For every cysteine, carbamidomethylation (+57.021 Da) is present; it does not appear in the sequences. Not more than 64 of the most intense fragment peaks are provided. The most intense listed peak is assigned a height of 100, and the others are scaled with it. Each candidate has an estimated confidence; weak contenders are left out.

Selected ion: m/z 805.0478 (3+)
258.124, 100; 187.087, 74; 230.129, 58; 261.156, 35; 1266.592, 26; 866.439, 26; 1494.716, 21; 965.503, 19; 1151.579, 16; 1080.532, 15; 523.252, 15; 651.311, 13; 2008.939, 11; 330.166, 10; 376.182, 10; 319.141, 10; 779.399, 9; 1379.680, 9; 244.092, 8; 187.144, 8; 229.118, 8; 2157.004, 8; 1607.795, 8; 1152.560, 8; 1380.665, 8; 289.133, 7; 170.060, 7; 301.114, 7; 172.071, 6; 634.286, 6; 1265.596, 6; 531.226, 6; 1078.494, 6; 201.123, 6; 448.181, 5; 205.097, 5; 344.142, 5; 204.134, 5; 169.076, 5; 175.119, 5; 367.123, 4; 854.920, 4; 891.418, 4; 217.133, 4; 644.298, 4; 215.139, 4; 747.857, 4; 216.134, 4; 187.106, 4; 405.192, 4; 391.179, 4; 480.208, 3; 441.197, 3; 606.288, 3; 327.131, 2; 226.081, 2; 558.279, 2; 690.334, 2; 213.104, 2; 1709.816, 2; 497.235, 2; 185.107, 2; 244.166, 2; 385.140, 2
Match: AWFGNETLDLDADVSKQFDGGK - 98%
Molecular formula: C107H157N27O37
Calculated monoisotopic mass: 2412.1234 Da
Mass error: -0.7 ppm
Explained intensity: 74%
Bonds covered: 17 of 21
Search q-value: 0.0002
Stretches of unproven order: A1-W2, G4-E6, G21-K22
Labelled peaks: [(172.071, "GN internal"), (187.106, "y2-NH3"), (187.144, "TL-CO internal"), (201.123, "LD-CO internal"), (204.134, "y2"), (205.097, "FG internal"), (215.139, "TL internal"), (216.134, "SK internal"), (226.081, "NE-H2O internal"), (229.118, "LD internal"), (230.129, "a2"), (244.092, "NE internal"), (258.124, "b2"), (261.156, "y3"), (301.114, "GNE internal"), (319.141, "FGN internal"), (330.166, "TLD internal"), (376.182, "y4"), (391.179, "WFG internal"), (405.192, "b3"), (448.181, "FGNE internal"), (523.252, "y5"), (634.286, "y6-NH3"), (651.311, "y6"), (690.334, "y13²⁺"), (747.857, "y14²⁺"), (779.399, "y7"), (854.920, "y16²⁺"), (866.439, "y8"), (965.503, "y9"), (1078.494, "y20²⁺"), (1080.532, "y10"), (1151.579, "y11"), (1266.592, "y12"), (1379.680, "y13"), (1494.716, "y14"), (1607.795, "y15"), (2008.939, "y19")]

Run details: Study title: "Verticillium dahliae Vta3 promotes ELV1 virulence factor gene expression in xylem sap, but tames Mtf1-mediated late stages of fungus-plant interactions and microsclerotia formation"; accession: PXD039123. Derived from Verticillium dahliae JR2. The study examines how the transcription factor Vta3 of the tomato wilt fungus Verticillium dahliae controls virulence genes and the regulator Mtf1. For proteomics, GFP-Trap pull-downs from the wild type, a free-GFP strain and a Vta3-GFP strain tested whether Mtf1 co-purifies with Vta3. Recorded for this sample: strain: JR2; material: mycelium; medium: potato dextrose medium; time: 5 days growth; extract: GFP-Trap pull-down eluate. Digestion of the proteins employed trypsin. MS/MS acquired on Q Exactive HF. Peaks come from MaxQuant's processed lists, in which most multiply charged fragments are given as 1+.